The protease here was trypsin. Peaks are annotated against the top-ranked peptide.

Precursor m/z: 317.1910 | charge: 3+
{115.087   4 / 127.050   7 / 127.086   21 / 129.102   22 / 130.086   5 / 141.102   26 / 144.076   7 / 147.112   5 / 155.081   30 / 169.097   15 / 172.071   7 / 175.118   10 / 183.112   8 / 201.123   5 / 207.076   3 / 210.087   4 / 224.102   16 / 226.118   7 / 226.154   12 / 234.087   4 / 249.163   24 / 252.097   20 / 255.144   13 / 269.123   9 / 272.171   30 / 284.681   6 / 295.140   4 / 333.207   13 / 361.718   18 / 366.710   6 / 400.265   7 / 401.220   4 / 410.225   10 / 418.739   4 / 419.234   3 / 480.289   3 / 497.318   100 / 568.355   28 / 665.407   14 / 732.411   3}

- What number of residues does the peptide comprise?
  9 residues.

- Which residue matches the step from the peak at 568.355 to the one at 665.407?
  The match is proline (P): gap 97.052, residue mass 97.053.

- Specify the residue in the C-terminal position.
  R (arginine).

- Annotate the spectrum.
  int. GP-CO at 127.086; int. PA-CO at 141.102; int. NG-CO at 144.076; int. GP at 155.081; int. PA at 169.097; int. NG at 172.071; y1 at 175.118; int. GPA at 226.118; int. PK at 226.154; y4^2 at 249.163; y2-NH3 at 255.144; int. NGP at 269.123; y2 at 272.171; y5^2 at 284.681; y6^2 at 333.207; y7^2 at 361.718; y3 at 400.265; y8-NH3^2 at 410.225; y8^2 at 418.739; y4-NH3 at 480.289; y4 at 497.318; y5 at 568.355; y6 at 665.407

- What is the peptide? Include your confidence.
  INGPAPKPR (confident, 99%)

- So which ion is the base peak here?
  m/z 497.318: y4, the last 4 residues (PKPR), charge 1+.